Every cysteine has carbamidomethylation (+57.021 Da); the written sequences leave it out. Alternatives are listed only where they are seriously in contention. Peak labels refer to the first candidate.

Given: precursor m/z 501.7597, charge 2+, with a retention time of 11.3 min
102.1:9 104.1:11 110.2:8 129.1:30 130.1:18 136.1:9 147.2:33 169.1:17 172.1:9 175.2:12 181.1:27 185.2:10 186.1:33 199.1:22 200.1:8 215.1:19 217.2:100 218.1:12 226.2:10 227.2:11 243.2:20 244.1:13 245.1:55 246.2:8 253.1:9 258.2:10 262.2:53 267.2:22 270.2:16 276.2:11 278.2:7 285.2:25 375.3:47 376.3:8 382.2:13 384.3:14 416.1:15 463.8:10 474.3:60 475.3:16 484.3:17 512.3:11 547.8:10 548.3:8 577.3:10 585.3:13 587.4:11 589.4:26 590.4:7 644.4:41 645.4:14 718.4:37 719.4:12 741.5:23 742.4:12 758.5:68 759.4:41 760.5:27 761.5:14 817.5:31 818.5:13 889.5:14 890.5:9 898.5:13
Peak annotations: y1+ at 147.2, y2+ at 262.2, y3+ at 375.3, y4+ at 474.3, y5+ at 587.4, y6+ at 644.4, y7+ at 758.5, b2+ at 245.1, b4+ at 416.1, b7+ at 741.5, y1-H2O+ at 129.1, b2-H2O+ at 227.2, b5-NH3+ at 512.3, a2+ at 217.2, y3+ isotope at 376.3, y4+ isotope at 475.3, y6+ isotope at 645.4, b7+ isotope at 742.4, y7+ isotope at 759.4
Putative peptide: DENGIVIDK
ID confidence: 99%
Formula: C42H71N11O17
Precursor error: +1.9 ppm
Share of listed intensity explained: 49%
Cleavages seen: 7 of 8
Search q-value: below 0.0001
From protein: LTD domain-containing protein (Nmar_0616, A9A383)
Organism: Nitrosopumilus maritimus
Order not fixed by the main ion series: D1-E2

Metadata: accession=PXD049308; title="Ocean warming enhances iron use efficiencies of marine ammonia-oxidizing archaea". The sample derives from Nitrosopumilus maritimus SCM1. Recorded for this sample: strain: SCM1; material: whole cells; medium: trace metal clean medium with 1 mM ammonia. The peptides come from proteins digested with trypsin. Instrument = Orbitrap Fusion. Low-resolution MS/MS; allow 0.5 m/z on fragment masses.